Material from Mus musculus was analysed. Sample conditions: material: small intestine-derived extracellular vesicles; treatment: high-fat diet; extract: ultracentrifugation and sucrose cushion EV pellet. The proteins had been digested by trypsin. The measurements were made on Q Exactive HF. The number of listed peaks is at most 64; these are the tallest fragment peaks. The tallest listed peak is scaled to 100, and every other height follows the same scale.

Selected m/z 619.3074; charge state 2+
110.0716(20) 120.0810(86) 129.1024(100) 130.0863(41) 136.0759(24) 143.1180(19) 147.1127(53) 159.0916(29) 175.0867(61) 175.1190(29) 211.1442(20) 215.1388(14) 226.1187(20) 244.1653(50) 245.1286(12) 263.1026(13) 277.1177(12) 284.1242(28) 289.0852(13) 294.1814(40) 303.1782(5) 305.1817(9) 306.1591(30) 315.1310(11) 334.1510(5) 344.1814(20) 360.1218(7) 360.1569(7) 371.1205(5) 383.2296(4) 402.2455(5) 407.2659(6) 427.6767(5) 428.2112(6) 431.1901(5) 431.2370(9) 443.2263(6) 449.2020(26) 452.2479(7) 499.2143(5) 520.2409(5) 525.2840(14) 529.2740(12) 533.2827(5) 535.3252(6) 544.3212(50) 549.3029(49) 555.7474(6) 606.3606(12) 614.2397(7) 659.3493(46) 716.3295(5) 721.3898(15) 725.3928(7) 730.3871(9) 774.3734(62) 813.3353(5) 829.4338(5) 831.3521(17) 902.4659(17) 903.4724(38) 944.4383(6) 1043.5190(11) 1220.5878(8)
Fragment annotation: y1+ +K at 147.1127 | y2+ +F at 294.1814 | y3+ +L at 407.2659 | y5+ +GA at 535.3252 | y6+ +A at 606.3606 | y7+ +D at 721.3898 | y10++ +TDK at 533.2827 | b9+ at 831.3521 | b10+ +L at 944.4383 | y1-H2O+ at 129.1024 | y1-NH3+ at 130.0863 | b4-H2O+ at 371.1205 | b5-H2O+ at 499.2143 | b6-H2O+ at 614.2397 | b9-H2O+ at 813.3353 | internal DAGA at 315.1310 | F immonium at 120.0810
Possible identities:
1. N[Deamidated]GTDKDAGALFK	99%
PTMs: deamidation on N1 | Formula: C53H84N14O20 | Precursor error: +1.3 ppm | Matched intensity: 33% | Backbone bonds with an ion: 7 of 11 | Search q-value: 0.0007 | Protein: Caspase-7 (Casp7, P97864) | Position in protein: 88-99 | Taxon: Mus musculus | Stretches of unproven order: N1-G2, T3-K5, G8-A9